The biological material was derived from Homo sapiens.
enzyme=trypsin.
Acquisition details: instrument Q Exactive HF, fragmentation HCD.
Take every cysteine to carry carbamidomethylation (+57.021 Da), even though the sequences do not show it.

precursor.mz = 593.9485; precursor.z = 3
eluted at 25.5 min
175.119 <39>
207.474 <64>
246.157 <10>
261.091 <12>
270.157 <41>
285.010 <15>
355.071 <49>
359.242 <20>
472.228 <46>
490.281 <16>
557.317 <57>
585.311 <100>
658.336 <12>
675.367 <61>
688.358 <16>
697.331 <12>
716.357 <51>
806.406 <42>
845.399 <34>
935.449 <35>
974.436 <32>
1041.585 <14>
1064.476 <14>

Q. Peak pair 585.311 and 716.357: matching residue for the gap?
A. Taking the difference yields 131.046, in agreement with methionine (M), residue mass 131.040.

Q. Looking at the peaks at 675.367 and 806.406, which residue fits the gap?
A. It works out to 131.039, which fits methionine (M) (residue mass 131.040).

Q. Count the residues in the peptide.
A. Its length is 17 residues.

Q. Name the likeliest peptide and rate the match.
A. RSGGGGLMEEMNAMLAR
Estimated probability: 99%

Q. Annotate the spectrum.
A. y1 = 175.12 | y2 = 246.16 | internal-ME = 261.09 | y3 = 359.24 | b6 = 472.23 | y4 = 490.28 | a7 = 557.32 | b7 = 585.31 | y6-NH3 = 658.34 | y6 = 675.37 | a8 = 688.36 | b8 = 716.36 | y7 = 806.41 | b9 = 845.40 | y8 = 935.45 | b10 = 974.44 | y9 = 1064.48

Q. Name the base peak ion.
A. m/z 585.311 is due to b7, that is, the first 7 residues (RSGGGGL), charge 1+.

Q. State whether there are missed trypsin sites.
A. 1 altogether: after R1.

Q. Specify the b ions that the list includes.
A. b6, b7, b8, b9 and b10.

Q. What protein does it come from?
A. Vasodilator-stimulated phosphoprotein (VASP, P50552), residues 257 to 273.